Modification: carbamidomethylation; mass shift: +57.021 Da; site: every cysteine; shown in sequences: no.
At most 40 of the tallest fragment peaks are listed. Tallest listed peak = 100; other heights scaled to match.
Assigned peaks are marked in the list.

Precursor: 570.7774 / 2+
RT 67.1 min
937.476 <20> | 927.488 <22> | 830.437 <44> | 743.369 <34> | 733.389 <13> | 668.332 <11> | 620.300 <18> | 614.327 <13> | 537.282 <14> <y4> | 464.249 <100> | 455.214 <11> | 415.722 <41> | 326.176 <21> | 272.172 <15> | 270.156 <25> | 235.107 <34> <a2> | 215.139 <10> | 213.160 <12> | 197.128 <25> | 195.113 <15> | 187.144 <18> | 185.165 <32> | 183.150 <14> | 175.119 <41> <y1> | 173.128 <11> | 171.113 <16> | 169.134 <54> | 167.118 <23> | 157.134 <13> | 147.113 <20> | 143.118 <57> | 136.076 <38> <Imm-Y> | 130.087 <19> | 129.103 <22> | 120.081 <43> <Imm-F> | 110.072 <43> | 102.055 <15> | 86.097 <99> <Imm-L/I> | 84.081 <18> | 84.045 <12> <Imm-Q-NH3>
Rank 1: DFNNIQYAR [90%]
Calculated monoisotopic mass: 1139.5360 Da
Precursor error: +3.7 ppm
Bond coverage: 2 of 8
Organism: Caenorhabditis elegans
Order not shown by the fragments: D1-I5, Q6-A8

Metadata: Species in the dataset: Caenorhabditis elegans and Homo sapiens. Protease: trypsin. Acquisition: HCD on Q Exactive HF.